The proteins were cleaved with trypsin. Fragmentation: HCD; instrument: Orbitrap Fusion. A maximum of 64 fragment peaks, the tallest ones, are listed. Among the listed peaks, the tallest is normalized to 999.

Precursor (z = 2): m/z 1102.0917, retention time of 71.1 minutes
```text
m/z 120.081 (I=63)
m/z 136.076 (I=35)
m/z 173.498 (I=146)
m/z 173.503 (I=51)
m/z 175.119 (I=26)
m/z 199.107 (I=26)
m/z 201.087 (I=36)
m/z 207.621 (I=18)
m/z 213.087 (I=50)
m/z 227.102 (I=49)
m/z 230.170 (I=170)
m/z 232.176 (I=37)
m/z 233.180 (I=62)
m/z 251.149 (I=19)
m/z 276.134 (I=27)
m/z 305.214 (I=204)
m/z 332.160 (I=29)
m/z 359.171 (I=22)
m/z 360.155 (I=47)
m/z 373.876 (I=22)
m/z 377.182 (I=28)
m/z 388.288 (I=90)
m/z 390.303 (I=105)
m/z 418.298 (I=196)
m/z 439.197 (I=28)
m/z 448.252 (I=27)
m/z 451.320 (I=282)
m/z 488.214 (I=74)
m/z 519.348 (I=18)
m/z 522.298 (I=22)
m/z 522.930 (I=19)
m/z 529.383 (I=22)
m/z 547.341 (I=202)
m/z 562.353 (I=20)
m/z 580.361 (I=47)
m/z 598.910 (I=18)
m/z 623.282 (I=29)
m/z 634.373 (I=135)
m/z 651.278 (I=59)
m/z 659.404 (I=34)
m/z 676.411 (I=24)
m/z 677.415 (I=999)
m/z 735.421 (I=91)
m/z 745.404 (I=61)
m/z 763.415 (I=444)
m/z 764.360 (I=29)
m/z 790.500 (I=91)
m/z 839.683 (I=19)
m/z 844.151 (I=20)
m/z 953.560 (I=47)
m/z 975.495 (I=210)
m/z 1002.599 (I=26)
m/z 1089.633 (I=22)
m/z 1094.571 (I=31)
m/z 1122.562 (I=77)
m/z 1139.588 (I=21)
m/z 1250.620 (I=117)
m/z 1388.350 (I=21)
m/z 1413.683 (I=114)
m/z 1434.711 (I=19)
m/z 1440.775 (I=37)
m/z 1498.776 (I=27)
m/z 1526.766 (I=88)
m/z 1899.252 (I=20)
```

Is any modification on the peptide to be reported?
Yes, specifically a TMTpro tag on the N-terminus and a TMTpro tag on K13.

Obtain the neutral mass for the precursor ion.
Applying (m/z − 1.00728) × 2 yields 2202.169 Da.

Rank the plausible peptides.
[TMTpro]-LESEPDFQYIPEK[TMTpro], very strong

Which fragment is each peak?
y1	451.320
y2	580.361
y3	677.415
y4	790.500
y5	953.560
y9	1440.775
b1	418.298
b2	547.341
b3	634.373
b4	763.415
b6	975.495
b7	1122.562
b8	1250.620
b9	1413.683
b10	1526.766
y2-H2O	562.353
y3-H2O	659.404
b4-H2O	745.404
a1	390.303
a2	519.348
a4	735.421
a7	1094.571
a10	1498.776
int EP-CO	199.107
int PD	213.087
int EP	227.102
int FQ	276.134
int PDF	360.155
int FQY	439.197
int PDFQ	488.214
int PDFQY	651.278
int PDFQYI	764.360
Imm-F	120.081
Imm-Y	136.076
cleaved tag	305.214